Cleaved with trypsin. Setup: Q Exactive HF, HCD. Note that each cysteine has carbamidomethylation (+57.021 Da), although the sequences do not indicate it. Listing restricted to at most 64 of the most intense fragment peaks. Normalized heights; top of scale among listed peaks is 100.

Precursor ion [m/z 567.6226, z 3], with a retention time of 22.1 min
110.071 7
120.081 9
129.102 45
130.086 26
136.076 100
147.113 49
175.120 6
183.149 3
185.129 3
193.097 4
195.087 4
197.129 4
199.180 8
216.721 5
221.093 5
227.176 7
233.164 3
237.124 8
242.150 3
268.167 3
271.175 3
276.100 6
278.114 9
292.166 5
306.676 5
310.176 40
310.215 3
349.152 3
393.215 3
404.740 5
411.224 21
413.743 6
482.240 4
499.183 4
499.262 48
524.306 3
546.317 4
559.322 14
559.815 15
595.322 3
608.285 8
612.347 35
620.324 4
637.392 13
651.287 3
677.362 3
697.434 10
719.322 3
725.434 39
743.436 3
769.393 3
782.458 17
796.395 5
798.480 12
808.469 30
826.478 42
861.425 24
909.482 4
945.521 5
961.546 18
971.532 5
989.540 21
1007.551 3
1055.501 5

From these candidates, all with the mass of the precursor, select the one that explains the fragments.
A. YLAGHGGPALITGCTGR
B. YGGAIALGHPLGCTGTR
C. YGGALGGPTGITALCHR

The answer is B, YGGAIALGHPLGCTGTR. Matches among the b and y ions: 3 for A, 9 for B and 6 for C.

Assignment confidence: confident, 99%
Fragment ions:
136.076: immonium Y
861.425: y(8)
278.114: b(3)
110.071: immonium H
175.120: y(1)
221.093: b(2)
1055.501: y(10)
620.324: y(12) 2+
193.097: a(2)
651.287: y(6)
242.150: int GAI
769.393: y(16) 2+
268.167: int PLG
349.152: b(4)